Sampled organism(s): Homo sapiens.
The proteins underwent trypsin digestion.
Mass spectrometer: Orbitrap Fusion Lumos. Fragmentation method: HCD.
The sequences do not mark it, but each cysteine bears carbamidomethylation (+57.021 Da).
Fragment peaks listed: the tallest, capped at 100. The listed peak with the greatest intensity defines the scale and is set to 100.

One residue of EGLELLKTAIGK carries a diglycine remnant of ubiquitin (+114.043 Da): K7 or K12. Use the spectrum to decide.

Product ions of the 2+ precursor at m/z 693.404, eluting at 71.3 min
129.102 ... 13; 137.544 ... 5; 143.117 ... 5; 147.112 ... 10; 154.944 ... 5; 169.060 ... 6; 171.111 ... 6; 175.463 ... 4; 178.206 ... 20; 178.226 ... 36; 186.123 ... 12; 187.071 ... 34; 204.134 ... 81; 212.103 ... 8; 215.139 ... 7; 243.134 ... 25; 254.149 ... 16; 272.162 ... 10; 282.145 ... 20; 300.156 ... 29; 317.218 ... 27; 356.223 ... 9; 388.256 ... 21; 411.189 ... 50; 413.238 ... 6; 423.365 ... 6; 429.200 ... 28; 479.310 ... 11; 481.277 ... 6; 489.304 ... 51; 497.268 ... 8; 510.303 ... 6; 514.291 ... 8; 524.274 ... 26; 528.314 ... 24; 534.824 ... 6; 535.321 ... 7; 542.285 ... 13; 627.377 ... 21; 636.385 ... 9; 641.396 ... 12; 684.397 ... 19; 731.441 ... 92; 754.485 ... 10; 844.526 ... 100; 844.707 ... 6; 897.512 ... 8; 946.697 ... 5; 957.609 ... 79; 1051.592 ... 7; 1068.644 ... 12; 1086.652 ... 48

So it is K7: EGLELLK[GG]TAIGK. The assignment to K7 agrees with y2 at 204.134, y3 at 317.218 and y5 at 489.304, while the assignment to K12 does not.

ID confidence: confident
Matched peaks:
- 844.526: y7
- 731.441: y6
- 204.134: y2
- 957.609: y8
- 489.304: y5
- 411.189: b4-H2O
- 1086.652: y9
- 187.071: b2
- 300.156: b3
- 429.200: b4
- 317.218: y3
- 524.274: b5-H2O
- 243.134: internal LE
- 528.314: internal LK[GG]TA
- 388.256: y4
- 282.145: b3-H2O
- 684.397: prec-H2O²⁺
- 129.102: y1-H2O
- 542.285: b5
- 1068.644: y9-H2O
- 186.123: y2-H2O
- 479.310: y8²⁺
- 147.112: y1
- 272.162: a3
- 897.512: b7
- 514.291: a5
- 535.321: y9-NH3²⁺
- 215.139: internal LE-CO
- 169.060: b2-H2O
- 413.238: internal GLEL
- 171.111: internal GL
- 534.824: y9-H2O²⁺
- 143.117: internal GL-CO